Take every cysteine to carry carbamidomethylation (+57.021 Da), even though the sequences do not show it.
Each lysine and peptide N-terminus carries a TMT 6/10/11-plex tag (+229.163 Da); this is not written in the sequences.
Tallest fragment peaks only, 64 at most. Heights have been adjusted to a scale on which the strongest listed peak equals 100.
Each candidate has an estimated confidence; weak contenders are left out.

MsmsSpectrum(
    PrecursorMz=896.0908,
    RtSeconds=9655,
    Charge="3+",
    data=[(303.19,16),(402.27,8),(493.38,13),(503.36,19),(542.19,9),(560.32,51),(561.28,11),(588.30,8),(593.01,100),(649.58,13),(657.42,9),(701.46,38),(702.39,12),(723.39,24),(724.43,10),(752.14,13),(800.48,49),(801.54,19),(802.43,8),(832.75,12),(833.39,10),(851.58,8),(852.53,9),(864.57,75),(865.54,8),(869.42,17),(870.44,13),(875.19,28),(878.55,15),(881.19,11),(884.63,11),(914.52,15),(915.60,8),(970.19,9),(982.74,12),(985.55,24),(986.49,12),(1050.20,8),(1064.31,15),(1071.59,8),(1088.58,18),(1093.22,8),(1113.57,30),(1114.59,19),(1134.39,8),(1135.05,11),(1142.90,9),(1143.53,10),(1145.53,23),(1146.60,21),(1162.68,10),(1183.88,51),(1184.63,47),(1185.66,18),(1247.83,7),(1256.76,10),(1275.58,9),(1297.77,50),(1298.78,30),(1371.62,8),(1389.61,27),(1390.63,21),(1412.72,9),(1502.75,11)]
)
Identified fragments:
303.19 y2 +QR
503.36 y4 +TV
560.32 y5 +G
723.39 y6 +Y
870.44 y7 +M[Oxidation]
1088.58 y8 +W[Dioxidation]
1145.53 y9 +G
1389.61 y11 +DE
1502.75 y12 +I
752.14 y12^2
851.58 y14^2 +QA
1050.20 y18^2
588.30 b4
701.46 b5 +I
800.48 b6 +V
914.52 b7 +N
985.55 b8 +A
1113.57 b9 +Q
1184.63 b10 +A
593.01 b10^2
1297.77 b11 +I
649.58 b11^2
1412.72 b12 +D
982.74 b16^2
1064.31 b17^2 +Y
1256.76 b21^2
852.53 y7-H2O
1071.59 y8-NH3
1371.62 y11-H2O
1162.68 y21-H2O^2
1183.88 b20-H2O^2
1247.83 b21-H2O^2
1142.90 b19^2 or y20^2
561.28 y5 M+1
702.39 b5 M+1
724.43 y6 M+1
801.54 b6 M+1
915.60 b7 M+1
986.49 b8 M+1
1114.59 b9 M+1
1185.66 b10 M+1
1298.78 b11 M+1
1390.63 y11 M+1
Peptide matches:
  DGDAIVNAQAIDEGW[Dioxidation]M[Oxidation]YGTVQR	fairly confident, 90%
Mods: dioxidation on W15 and oxidation on M16
Formula: C111[13C]4H177N30[15N]O41S
Precursor mass error: -1.4 ppm
Explained intensity: 75%
Precursor neutral mass: 2685.251 Da

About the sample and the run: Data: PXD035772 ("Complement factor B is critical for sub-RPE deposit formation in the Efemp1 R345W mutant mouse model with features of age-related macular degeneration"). The sample material stems from Mus musculus. Proteins were cut into peptides with trypsin. The spectra come from Orbitrap Fusion Lumos, and fragmentation was by CID. Fragment m/z values are accurate only to about 0.5.